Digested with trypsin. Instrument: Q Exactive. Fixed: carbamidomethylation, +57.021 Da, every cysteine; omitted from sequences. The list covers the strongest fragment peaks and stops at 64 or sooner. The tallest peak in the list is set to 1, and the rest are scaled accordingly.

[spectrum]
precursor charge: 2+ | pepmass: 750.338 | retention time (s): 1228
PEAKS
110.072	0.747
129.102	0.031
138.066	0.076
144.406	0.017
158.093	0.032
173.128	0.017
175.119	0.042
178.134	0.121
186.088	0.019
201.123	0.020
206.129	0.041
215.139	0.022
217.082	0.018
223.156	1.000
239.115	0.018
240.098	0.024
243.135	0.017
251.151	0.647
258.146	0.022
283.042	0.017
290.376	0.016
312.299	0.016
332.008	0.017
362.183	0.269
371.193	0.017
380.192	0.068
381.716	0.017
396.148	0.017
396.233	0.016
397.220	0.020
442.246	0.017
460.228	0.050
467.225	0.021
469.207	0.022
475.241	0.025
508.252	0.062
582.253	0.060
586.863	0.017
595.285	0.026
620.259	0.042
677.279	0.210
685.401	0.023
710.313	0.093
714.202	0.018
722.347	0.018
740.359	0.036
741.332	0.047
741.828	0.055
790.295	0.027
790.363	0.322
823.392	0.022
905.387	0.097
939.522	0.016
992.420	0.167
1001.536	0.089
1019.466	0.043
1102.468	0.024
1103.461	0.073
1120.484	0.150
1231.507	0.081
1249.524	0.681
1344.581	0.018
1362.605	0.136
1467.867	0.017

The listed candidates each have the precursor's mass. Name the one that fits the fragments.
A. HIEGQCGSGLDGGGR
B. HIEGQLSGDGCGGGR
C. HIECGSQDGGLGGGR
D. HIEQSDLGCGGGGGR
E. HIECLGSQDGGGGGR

D, peptide HIEQSDLGCGGGGGR. Number of matched b and y ions: 6 for A, 6 for B, 6 for C, 16 for D and 7 for E.

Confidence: almost certain
Ions assigned: 223.156 is a2+; 110.072 is imm. H; 1249.524 is y13+; 251.151 is b2+; 790.363 is y9+; 362.183 is b3-H2O+; 677.279 is y8+; 992.420 is y11+; 1120.484 is y12+; 1362.605 is y14+; 905.387 is y10+; 710.313 is b6+; 1231.507 is y13-H2O+; 1103.461 is y12-NH3+; 380.192 is b3+; 508.252 is b4+; 741.828 is precursor-NH3++; 460.228 is y6+; 741.332 is precursor-H2O++; 175.119 is y1+; 620.259 is y7+; 158.093 is y1-NH3+; 595.285 is b5+; 1102.468 is y12-H2O+; 823.392 is b7+; 215.139 is int. IE-CO; 243.135 is int. IE; 371.193 is int. IEQ